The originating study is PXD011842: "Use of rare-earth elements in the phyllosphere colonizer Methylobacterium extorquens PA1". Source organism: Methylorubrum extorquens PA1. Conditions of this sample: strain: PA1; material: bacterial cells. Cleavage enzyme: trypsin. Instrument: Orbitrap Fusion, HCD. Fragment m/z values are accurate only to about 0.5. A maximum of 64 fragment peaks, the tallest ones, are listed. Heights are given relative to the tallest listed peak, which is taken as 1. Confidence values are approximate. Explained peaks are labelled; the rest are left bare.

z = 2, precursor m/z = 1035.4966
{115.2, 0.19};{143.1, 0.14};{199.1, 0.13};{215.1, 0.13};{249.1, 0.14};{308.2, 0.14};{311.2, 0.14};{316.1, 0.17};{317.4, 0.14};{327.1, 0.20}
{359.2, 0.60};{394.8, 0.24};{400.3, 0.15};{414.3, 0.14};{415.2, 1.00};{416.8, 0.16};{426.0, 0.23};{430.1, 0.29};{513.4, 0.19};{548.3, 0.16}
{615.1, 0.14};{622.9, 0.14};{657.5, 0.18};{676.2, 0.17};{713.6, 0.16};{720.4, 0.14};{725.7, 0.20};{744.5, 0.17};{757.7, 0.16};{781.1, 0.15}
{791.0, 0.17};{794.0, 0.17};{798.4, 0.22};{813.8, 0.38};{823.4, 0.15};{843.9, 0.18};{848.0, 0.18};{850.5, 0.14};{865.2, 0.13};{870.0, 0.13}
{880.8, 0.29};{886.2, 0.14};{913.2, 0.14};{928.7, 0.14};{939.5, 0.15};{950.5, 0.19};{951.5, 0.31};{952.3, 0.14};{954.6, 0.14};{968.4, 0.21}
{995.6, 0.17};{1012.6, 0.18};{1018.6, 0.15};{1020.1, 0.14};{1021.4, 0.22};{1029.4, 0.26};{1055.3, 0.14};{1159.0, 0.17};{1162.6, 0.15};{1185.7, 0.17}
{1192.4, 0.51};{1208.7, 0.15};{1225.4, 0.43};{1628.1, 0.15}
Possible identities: no reliable match
Observed mass: 2068.979 Da